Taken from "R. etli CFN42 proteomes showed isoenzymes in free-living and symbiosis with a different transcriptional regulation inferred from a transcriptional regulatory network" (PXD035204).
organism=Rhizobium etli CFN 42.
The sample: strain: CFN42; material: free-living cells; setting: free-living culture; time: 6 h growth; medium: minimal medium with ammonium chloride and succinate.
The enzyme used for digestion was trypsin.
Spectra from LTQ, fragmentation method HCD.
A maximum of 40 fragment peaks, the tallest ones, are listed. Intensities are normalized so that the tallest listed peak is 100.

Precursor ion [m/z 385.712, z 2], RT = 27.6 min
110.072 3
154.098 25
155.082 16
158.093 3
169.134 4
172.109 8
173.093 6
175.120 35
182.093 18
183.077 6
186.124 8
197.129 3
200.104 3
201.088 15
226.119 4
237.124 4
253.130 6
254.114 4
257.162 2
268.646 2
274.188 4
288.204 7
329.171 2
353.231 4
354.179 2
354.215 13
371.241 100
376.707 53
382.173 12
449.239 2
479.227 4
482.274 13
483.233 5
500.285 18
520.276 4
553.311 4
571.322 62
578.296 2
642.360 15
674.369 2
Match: QAAEPVR
Posterior probability: 99%
Could also be: -
Monoisotopic mass: 769.4083 Da
Bond coverage: 6 of 6
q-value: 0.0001
Protein: Cell division protein FtsZ (ftsZ, Q2K6C8)
Location: 425-431
Measured neutral mass: 769.409 Da
Order not fixed by the main ion series: none
Peak identities:
y1-NH3	158.093
int. PV-CO	169.134
a2	172.109
int. AE-CO	173.093
y1	175.120
b2-H2O	182.093
b2-NH3	183.077
int. PV	197.129
b2	200.104
int. AE	201.088
b3-H2O	253.130
b3-NH3	254.114
y2-NH3	257.162
y2	274.188
y3-H2O	353.231
y3-NH3	354.215
y3	371.241
precursor-H2O++	376.707
b4-H2O	382.173
b5-H2O	479.227
y4-H2O	482.274
y4	500.285
y5-H2O	553.311
y5	571.322
b6-H2O	578.296
y6	642.360